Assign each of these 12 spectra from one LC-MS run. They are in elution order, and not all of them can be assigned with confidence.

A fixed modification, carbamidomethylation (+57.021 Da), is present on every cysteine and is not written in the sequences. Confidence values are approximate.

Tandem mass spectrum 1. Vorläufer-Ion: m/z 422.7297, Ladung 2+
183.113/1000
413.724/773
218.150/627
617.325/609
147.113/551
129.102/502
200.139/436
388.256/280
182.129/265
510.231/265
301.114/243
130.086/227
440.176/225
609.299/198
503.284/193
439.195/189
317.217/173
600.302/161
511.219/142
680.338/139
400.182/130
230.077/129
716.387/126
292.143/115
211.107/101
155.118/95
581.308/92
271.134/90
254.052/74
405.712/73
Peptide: QVNDAVAK
Confidence: very high, 99%
Close rivals: nothing close
Order not fixed by the main ion series: none
Annotated peaks: 129.102 -> y1-18, 130.086 -> y1-17, 147.113 -> y1, 200.139 -> a2, 211.107 -> b2-17, 218.150 -> y2, 230.077 -> int. ND, 301.114 -> int. NDA, 317.217 -> y3, 388.256 -> y4, 400.182 -> int. VNDA, 413.724 -> parent-18(2+), 439.195 -> b4-18, 440.176 -> b4-17, 503.284 -> y5, 510.231 -> b5-18, 511.219 -> b5-17, 600.302 -> y6-17, 609.299 -> b6-18, 617.325 -> y6, 680.338 -> b7-18, 716.387 -> y7

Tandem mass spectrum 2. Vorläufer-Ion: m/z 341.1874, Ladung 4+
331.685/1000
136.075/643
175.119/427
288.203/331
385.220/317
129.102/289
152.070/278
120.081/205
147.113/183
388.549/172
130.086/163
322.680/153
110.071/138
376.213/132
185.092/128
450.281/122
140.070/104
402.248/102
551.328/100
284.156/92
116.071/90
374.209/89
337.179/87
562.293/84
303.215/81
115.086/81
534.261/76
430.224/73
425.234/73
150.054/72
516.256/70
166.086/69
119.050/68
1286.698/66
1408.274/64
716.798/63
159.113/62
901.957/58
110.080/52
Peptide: YNRKPAETNLR
Confidence: moderate, 80%
Close rivals: another sequence or form (very low, 20%)
Annotated peaks: 136.075 -> immonium Y, 175.119 -> y1, 288.203 -> y2, 385.220 -> y3-17, 402.248 -> y3, 430.224 -> b7(2+)

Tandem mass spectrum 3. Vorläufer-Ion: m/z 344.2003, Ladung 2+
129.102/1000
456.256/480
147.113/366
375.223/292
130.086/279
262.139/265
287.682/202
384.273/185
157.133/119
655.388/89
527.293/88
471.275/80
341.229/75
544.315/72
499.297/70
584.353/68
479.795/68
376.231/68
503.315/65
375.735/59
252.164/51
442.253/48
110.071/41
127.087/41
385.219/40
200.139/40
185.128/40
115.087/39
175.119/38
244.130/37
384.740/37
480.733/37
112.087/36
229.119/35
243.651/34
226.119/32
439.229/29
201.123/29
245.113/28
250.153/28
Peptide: no peptide assigned
A peptide near this m/z would explain some peaks: ALRDAKLDK, 3+, precursor 343.87. Ions: 147.113 -> y1, 185.128 -> b2, 262.139 -> y2, 341.229 -> b3, 375.223 -> y3, 456.256 -> b4, 527.293 -> b5, 655.388 -> b6

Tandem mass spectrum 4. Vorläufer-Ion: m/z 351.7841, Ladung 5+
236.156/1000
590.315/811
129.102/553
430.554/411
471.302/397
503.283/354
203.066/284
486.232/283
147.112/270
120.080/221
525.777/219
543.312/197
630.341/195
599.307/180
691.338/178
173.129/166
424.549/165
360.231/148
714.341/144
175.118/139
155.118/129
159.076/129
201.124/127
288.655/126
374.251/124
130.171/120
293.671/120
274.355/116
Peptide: no reliable match

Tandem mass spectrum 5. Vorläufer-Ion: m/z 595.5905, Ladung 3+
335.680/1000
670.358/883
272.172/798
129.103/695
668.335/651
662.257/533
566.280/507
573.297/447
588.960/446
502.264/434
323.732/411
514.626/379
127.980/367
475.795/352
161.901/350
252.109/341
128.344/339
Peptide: not identified

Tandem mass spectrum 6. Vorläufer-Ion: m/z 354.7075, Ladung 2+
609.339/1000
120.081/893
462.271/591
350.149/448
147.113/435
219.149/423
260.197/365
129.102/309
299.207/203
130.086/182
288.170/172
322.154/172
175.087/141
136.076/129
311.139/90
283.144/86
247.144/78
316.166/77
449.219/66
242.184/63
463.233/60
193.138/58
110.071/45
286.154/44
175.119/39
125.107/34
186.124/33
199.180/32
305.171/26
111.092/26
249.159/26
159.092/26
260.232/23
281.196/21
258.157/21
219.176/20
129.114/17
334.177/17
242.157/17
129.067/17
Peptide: none found

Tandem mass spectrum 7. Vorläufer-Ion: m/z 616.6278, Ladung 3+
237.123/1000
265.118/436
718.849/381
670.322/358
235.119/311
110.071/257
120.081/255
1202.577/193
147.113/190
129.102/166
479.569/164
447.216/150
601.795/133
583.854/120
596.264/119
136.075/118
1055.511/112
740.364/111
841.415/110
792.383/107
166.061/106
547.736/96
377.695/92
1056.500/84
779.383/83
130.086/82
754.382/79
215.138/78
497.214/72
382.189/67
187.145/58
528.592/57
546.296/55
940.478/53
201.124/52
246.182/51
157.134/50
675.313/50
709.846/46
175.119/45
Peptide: none found

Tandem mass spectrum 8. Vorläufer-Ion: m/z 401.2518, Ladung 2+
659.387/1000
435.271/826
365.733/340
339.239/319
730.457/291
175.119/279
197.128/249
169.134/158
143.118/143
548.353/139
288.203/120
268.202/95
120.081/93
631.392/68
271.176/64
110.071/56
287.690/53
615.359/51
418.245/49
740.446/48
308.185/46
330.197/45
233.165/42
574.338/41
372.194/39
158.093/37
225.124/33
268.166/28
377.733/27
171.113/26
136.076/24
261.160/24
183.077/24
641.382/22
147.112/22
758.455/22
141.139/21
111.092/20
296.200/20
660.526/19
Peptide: VAPVFLR
Confidence: moderate, 75%
Close rivals: another sequence or form (very low, 25%)
Annotated peaks: 120.081 -> immonium F, 143.118 -> a2, 158.093 -> y1-17, 171.113 -> b2, 175.119 -> y1, 268.166 -> b3, 271.176 -> y2-17, 288.203 -> y2, 418.245 -> y3-17, 435.271 -> y3, 631.392 -> y5

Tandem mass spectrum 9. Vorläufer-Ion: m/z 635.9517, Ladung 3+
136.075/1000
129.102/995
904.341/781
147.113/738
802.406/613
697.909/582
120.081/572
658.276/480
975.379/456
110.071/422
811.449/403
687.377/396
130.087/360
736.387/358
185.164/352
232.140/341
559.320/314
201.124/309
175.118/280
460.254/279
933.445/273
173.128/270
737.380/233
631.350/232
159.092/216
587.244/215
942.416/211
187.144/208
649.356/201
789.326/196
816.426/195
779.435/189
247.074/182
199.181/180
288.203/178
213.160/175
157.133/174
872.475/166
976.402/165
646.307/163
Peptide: no confident match

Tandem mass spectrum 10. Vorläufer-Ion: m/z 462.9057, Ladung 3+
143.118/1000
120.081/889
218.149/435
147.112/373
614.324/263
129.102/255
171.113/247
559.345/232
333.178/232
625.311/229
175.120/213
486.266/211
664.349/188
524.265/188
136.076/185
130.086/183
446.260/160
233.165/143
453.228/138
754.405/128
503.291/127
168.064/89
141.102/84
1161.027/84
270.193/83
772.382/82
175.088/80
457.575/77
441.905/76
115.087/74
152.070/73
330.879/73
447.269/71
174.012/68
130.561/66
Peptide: none found
A peptide near this m/z would explain some peaks: RISEQFTAMFR, 3+, precursor 462.57. Ions: 175.120 -> y1, 270.193 -> b2, 453.228 -> y3, 486.266 -> b4, 524.265 -> y4, 614.324 -> b5, 625.311 -> y5, 772.382 -> y6

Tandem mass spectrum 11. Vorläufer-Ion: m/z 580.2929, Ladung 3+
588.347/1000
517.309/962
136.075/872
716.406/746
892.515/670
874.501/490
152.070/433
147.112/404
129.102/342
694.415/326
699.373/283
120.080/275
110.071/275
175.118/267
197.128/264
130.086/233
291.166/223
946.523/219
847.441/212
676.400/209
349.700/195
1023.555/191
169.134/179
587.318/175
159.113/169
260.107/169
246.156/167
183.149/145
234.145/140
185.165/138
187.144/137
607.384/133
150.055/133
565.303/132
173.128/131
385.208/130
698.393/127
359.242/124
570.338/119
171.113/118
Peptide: no peptide assigned
A peptide near this m/z would explain some peaks: VPLPSLSPTMQAGTIAR, 3+, precursor 580.32. Ions: 175.118 -> y1, 197.128 -> b2, 246.156 -> y2, 359.242 -> y3, 517.309 -> y5, 588.347 -> y6, 607.384 -> b6, 694.415 -> b7, 716.406 -> y7, 847.441 -> y8, 892.515 -> b9, 1023.555 -> b10

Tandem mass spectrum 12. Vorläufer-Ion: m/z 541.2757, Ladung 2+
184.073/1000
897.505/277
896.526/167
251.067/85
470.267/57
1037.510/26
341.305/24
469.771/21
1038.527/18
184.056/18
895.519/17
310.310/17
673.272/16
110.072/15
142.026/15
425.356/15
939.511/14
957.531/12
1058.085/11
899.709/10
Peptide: unassigned

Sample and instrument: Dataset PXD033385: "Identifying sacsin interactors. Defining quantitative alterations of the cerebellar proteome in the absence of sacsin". The study's record names Homo sapiens and Mus musculus. Digestion enzyme: trypsin. Method used for fragmentation: HCD.